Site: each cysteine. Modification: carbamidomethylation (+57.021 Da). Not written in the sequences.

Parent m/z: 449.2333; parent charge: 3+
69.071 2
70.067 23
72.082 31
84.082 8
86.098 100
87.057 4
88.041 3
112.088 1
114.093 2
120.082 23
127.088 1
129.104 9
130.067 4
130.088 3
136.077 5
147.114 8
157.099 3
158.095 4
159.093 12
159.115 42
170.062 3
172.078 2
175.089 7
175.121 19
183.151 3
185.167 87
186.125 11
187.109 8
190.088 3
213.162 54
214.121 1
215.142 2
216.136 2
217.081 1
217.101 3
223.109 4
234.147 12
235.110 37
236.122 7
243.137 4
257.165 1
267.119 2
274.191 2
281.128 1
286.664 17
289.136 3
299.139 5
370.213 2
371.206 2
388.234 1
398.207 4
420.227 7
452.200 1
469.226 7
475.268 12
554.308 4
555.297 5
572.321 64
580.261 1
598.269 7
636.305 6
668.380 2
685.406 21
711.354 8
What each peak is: nothing assigned
What it could be: no reliable match
Neutral mass: 1344.678 Da

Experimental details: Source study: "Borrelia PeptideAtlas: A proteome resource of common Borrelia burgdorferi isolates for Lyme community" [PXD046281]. The sample was sourced from Borreliella burgdorferi.